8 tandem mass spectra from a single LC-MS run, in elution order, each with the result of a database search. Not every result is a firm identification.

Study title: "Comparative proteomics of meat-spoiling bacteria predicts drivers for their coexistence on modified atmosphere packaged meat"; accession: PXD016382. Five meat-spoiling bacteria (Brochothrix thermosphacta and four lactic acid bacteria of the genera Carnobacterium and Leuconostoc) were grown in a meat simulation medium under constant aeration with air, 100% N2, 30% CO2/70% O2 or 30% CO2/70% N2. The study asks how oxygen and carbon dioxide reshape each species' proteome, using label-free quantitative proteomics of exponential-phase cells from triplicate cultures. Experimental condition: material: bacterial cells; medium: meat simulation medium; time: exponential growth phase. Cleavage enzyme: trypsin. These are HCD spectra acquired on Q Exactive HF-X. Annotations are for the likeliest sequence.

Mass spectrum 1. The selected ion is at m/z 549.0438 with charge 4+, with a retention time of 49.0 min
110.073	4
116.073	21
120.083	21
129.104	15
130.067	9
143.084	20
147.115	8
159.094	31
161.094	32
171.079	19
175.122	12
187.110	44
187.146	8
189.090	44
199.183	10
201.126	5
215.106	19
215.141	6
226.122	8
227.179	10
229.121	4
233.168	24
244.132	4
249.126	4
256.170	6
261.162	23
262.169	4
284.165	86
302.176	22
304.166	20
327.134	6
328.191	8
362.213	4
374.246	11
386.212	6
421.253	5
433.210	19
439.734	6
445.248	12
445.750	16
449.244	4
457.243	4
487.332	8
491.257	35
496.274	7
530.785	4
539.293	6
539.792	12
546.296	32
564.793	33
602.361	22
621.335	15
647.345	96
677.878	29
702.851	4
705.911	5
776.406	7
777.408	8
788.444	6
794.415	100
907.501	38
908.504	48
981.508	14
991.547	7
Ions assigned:
147.12	y1 +K
261.16	y2 +N
374.25	y3 +L
487.33	y4 +I
602.36	y5 +D
788.44	y6 +W
457.24	b4
439.73	b8++
991.55	b9 +I
496.27	b9++
702.85	b13++
129.10	y1-H2O
244.13	y2-NH3
386.21	y6-NH3++
226.12	b2-NH3
171.08	b3-NH3++
110.07	imm H
159.09	imm W
Match: NKDVIGNHIPDNSWDILNK isolated at M+1 - probable, 90%

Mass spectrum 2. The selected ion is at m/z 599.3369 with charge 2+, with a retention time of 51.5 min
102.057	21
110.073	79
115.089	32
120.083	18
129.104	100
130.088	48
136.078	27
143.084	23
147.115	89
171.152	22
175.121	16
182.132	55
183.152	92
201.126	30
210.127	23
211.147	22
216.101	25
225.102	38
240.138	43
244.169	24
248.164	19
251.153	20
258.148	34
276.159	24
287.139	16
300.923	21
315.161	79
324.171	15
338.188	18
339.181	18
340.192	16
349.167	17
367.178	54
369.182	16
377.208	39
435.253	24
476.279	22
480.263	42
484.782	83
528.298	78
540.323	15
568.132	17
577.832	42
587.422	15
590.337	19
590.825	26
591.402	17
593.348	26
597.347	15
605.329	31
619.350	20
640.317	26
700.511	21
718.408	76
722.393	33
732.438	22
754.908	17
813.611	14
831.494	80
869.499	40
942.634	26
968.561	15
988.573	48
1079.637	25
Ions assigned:
147.12	y1 +K
276.16	y2 +E
377.21	y3 +T
476.28	y4 +V
605.33	y5 +E
718.41	y6 +I
831.49	y7 +L
968.56	y8 +H
484.78	y8++
528.30	y9++ +S
143.08	b1 +[Carbamyl]-V
367.18	b3 +SH
480.26	b4 +L
593.35	b5 +I
722.39	b6 +E
129.10	y1-H2O
130.09	y1-NH3
258.15	y2-H2O
349.17	b3-H2O
115.09	a1
339.18	a3
590.34	prec-H2O++
590.83	prec-NH3++
201.13	int. VT
225.10	int. SH
251.15	int. HL
338.19	int. SHL
102.06	imm E
110.07	imm H
Match: [Carbamyl]-VSHLIEVTEK - probable, 90%

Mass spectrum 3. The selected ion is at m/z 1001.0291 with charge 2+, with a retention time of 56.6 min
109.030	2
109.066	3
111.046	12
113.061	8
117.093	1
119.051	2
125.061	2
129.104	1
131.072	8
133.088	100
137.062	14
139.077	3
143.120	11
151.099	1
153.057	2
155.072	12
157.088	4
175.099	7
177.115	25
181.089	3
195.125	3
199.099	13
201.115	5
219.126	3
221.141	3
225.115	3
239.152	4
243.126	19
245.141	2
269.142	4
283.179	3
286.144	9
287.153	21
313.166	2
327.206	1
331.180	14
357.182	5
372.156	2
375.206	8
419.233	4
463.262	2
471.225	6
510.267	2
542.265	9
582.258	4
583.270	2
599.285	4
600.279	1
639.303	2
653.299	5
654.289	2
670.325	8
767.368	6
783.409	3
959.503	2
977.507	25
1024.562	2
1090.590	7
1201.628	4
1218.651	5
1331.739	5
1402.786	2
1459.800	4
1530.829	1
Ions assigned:
510.27	y4
639.30	y5 +E
767.37	y7 +GA
977.51	y9 +PI
1090.59	y10 +L
1218.65	y11 +Q
1331.74	y12 +I
1402.79	y13 +A
1459.80	y14 +G
1530.83	y15 +A
286.14	b2 +[Carbamidomethyl]-LD
357.18	b3 +A
471.23	b4 +N
542.27	b5 +A
599.29	b6 +G
670.33	b7 +A
783.41	b8 +I
1024.56	b10 +QL
129.10	y1-H2O
959.50	y9-H2O
1201.63	y11-NH3
582.26	b6-NH3
653.30	b7-NH3
143.12	a1
372.16	int. DANA
Match: [Carbamidomethyl]-LDANAGAIQLPIGAEDTFK - favoured, 65%; or LD[Carbamidomethyl]ANAGAIQLPIGAEDTFK - outside chance, 5%; or none of these - outside chance, 30%
Localization is not certain.

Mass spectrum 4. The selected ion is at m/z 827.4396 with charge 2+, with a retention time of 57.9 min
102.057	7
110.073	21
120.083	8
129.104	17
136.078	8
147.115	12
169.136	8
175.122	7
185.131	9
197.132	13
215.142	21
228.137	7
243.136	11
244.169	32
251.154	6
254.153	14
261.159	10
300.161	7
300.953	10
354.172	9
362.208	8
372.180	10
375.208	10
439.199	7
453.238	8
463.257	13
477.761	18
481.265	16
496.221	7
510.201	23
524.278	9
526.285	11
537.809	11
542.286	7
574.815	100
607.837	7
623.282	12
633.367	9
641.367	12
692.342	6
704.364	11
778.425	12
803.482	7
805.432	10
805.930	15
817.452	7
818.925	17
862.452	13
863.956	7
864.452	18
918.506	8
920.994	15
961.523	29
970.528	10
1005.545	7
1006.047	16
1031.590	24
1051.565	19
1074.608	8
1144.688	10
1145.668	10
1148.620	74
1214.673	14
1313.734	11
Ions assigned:
147.12	y1 +K
261.16	y2 +N
362.21	y3 +T
463.26	y4 +T
633.37	y6 +GI
803.48	y8 +AV
918.51	y9 +D
1031.59	y10 +L
641.37	y12++ +HI
510.20	b4
623.28	b5 +I
129.10	y1-H2O
818.93	prec-NH3++
102.06	imm E
110.07	imm H
Match: [Carbamyl]-EAEHILDAVGITTNK - probable, 85%; or none of these - outside chance, 15%

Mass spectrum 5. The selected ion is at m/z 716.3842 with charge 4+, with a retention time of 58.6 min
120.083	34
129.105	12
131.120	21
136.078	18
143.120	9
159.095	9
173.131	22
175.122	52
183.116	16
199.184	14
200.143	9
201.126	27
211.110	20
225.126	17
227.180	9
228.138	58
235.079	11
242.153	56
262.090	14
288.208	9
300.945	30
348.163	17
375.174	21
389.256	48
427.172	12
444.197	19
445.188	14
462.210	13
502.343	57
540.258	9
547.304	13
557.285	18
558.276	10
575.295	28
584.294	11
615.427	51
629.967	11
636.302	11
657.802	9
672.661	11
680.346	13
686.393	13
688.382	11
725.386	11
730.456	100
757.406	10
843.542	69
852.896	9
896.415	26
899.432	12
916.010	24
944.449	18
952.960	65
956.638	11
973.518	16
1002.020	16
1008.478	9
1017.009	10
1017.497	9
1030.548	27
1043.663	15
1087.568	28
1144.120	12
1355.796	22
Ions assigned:
175.12	y1 +R
288.21	y2 +I
389.26	y3 +T
502.34	y4 +L
615.43	y5 +L
730.46	y6 +D
843.54	y7 +L
956.64	y8 +L
1043.66	y9 +S
1355.80	y12 +PSQ
916.01	y17++
973.52	y18++ +D
1030.55	y20++ +GG
1087.57	y21++ +N
725.39	y21+++
1144.12	y22++ +I
228.14	b2 +LN
375.17	b3 +M[Oxidation]
462.21	b4 +S
575.30	b5 +I
688.38	b6 +I
211.11	b2-NH3
444.20	b4-H2O
445.19	b4-NH3
557.29	b5-H2O
899.43	b9-NH3
944.45	b19-H2O++
200.14	a2
173.13	int. SI-CO
183.12	int. SI-H2O
199.18	int. II-CO
201.13	int. SI
227.18	int. II
235.08	int. M[Oxidation]S
262.09	int. NM[Oxidation]
348.16	int. M[Oxidation]SI
Match: LNM[Oxidation]SIINGGDGSGHHPSQSLLDLLTIR isolated at M+1 - secure, 99%

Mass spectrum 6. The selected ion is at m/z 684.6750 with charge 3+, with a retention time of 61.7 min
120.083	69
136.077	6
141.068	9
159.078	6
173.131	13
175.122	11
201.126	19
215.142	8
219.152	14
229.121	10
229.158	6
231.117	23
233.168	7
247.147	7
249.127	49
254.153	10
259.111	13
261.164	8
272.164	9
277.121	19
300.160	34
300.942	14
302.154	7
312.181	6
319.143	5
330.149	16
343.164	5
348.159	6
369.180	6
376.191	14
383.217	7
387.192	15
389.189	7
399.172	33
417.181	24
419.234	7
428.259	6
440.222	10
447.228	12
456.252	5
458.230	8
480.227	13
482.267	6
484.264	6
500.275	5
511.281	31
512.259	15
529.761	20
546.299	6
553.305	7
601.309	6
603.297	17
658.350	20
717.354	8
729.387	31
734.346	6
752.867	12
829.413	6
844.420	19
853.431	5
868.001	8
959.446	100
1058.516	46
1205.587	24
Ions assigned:
175.12	y1 +R
312.18	y2 +H
383.22	y3 +A
511.28	y5 +GA
658.35	y6 +F
729.39	y7 +A
844.42	y8 +D
959.45	y9 +N[Deamidated]
480.23	y9++
1058.52	y10 +V
529.76	y10++
1205.59	y11 +F
603.30	y11++
717.35	y13++ +DI
752.87	y14++ +A
277.12	b2 +EF
348.16	b3 +A
734.35	b7
259.11	b2-H2O
330.15	b3-H2O
417.18	b4-H2O
601.31	b6-H2O
829.41	b8-H2O
249.13	a2
141.07	int. AS-H2O
159.08	int. AS
173.13	int. SL-CO
201.13	int. SL
219.15	int. FV-CO
229.12	int. DI
233.17	int. IF-CO
247.15	int. FV
254.15	int. ASL-H2O
261.16	int. IF
272.16	int. ASL
300.16	int. LAD
376.19	int. DIF
387.19	int. SLAD
419.23	int. FASL
447.23	int. ADIF
120.08	imm F
Match: EFASLADIFVN[Deamidated]DAFGAAHR - secure, 99%

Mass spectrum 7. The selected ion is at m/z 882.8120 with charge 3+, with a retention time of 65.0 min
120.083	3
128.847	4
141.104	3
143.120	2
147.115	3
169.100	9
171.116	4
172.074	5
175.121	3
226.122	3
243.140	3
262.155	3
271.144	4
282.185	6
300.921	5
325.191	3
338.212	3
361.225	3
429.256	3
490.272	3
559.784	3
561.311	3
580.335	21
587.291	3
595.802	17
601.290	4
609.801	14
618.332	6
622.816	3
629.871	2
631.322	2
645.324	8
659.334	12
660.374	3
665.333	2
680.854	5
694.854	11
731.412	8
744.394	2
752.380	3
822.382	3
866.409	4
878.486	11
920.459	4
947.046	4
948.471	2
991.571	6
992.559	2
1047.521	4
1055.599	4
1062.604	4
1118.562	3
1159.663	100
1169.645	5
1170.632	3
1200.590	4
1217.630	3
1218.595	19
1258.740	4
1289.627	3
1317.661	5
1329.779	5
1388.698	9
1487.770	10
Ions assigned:
175.12	y1 +R
262.16	y2 +S
361.23	y3 +V
490.27	y4 +E
618.33	y5 +Q
731.41	y6 +L
878.49	y7 +F
991.57	y8 +L
1062.60	y9 +A
1159.66	y10 +P
580.34	y10++
1258.74	y11 +V
629.87	y11++
1329.78	y12 +A
172.07	b2 +GN
271.14	b3 +V
822.38	b8
1218.60	b12
609.80	b12++
1317.66	b13 +V
659.33	b13++
1388.70	b14 +A
694.85	b14++
1487.77	b15 +V
744.39	b15++
1200.59	b12-H2O
601.29	b12-NH3++
141.10	int. PA-CO
143.12	int. VA-CO
169.10	int. PA
171.12	int. VA
282.19	int. PAL
429.26	int. PALF
665.33	int. PSHTEI
120.08	imm F
Match: GNVPSHTEID[Dehydrated]SVVAVPALFLQEVSR - uncertain, 55%; or GNVPSHTEIDS[Dehydrated]VVAVPALFLQEVSR - outside chance, 30%; or none of these - outside chance, 15%
Localization is not certain.

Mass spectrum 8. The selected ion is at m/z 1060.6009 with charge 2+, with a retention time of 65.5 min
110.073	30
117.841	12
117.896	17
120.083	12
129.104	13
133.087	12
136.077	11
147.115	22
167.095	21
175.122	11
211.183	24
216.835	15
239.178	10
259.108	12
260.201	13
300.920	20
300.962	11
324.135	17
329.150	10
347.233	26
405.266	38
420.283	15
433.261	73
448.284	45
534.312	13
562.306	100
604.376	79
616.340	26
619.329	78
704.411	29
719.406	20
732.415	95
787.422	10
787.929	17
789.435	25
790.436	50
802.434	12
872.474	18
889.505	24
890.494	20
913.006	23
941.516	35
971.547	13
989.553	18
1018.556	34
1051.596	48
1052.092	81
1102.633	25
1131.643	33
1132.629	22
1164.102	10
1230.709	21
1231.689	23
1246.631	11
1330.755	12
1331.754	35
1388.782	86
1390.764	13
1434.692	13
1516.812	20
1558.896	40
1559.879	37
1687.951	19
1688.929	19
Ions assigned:
147.12	y1 +K
260.20	y2 +L
347.23	y3 +S
448.28	y4 +T
604.38	y6 +GV
719.41	y7 +D
790.44	y8 +A
889.51	y9 +V
1018.56	y10 +E
1131.64	y11 +I
1230.71	y12 +V
1331.75	y13 +T
1388.78	y14 +G
1558.90	y16 +GI
1687.95	y17 +E
913.01	y18++ +H
941.52	y19++ +G
239.18	b2 +[Delta:H(2)C(2)]-VL
433.26	b4 +GH
562.31	b5 +E
619.33	b6 +G
732.42	b7 +I
789.44	b8 +G
890.49	b9 +T
989.55	b10 +V
1102.63	b11 +I
1231.69	b12 +E
616.34	b12++
1330.76	b13 +V
1516.81	b15 +AD
787.42	b16++ +G
129.10	y1-H2O
872.47	b9-H2O
971.55	b10-H2O
211.18	a2
405.27	a4
534.31	a5
1051.60	prec-H2O++
1052.09	prec-NH3++
324.14	int. GHE
110.07	imm H
787.93	b16++ M+1
Match: [Delta:H(2)C(2)]-VLGHEGIGTVIEVADGVTSLK - probable, 85%; or none of these - outside chance, 15%